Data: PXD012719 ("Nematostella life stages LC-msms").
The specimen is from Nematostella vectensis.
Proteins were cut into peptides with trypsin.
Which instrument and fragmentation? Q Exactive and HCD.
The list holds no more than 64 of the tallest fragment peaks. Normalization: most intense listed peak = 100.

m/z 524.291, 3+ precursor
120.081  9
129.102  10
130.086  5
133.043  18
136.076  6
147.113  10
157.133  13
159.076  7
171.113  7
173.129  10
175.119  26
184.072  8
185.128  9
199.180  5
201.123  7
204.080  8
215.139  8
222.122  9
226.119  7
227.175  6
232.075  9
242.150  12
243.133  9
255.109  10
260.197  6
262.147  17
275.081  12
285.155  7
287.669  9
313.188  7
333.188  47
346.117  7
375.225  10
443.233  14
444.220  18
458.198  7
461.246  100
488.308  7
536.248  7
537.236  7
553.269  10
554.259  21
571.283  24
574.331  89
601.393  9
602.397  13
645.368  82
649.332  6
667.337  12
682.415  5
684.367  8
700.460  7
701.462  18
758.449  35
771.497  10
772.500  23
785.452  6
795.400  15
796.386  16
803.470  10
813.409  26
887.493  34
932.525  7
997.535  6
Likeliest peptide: TGQGNLLELAIQASR - 0.99
Modified residues: none
Elemental formula: C66H115N21O23
Bond coverage: 10 of 14
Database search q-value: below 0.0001
Species: Nematostella vectensis
Measured neutral mass: 1569.851 Da
Fragment annotation: 175.119 (y1), 333.188 (y3), 461.246 (y4), 574.331 (y5), 287.669 (y5^2+), 645.368 (y6), 758.449 (y7), 887.493 (y8), 159.076 (b2), 458.198 (b5), 571.283 (b6), 684.367 (b7), 813.409 (b8), 997.535 (b10), 443.233 (y4-H2O), 444.220 (y4-NH3), 222.122 (y4-H2O^2+), 553.269 (b6-H2O), 554.259 (b6-NH3), 667.337 (b7-NH3), 795.400 (b8-H2O), 796.386 (b8-NH3), 157.133 (LA-CO internal), 185.128 (LA internal), 199.180 (LL-CO internal), 215.139 (LE-CO internal), 227.175 (LL internal), 242.150 (IQ internal), 243.133 (LE internal), 285.155 (GNL internal), 313.188 (AIQ internal)